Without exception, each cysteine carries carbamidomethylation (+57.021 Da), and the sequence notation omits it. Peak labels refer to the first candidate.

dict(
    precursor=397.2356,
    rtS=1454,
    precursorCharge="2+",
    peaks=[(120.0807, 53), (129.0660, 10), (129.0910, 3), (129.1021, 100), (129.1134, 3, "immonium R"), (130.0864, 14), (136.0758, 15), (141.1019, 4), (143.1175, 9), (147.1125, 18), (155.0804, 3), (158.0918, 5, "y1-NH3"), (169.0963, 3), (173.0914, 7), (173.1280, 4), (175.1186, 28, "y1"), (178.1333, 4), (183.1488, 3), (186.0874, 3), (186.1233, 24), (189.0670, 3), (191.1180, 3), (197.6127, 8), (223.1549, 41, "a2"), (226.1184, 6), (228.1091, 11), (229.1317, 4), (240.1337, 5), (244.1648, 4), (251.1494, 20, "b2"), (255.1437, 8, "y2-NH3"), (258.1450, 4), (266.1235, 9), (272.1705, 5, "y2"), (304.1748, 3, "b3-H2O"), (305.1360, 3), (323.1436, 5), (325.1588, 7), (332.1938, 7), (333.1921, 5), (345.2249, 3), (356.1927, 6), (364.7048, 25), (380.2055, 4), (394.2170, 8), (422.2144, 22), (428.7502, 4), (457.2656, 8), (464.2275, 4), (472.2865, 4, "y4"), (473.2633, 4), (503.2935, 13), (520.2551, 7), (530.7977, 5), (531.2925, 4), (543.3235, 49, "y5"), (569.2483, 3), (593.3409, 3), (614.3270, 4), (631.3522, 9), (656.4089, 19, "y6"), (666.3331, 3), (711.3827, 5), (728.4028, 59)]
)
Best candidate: HIALSPR
Probability correct: 50%
Lower-ranked matches: HLALSPR - 50%
Probable second peptide in the scan: GAFGKPQGTVAR (3+, m/z 396.89): b2 129.0660, y3 345.2249, y5 503.2935, y6 631.3522, y7 728.4028

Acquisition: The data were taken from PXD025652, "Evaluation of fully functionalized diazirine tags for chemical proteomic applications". The sample material stems from Homo sapiens. Enzymatic digestion was performed using trypsin. The instrument was Orbitrap Fusion Lumos, and the fragmentation method was HCD.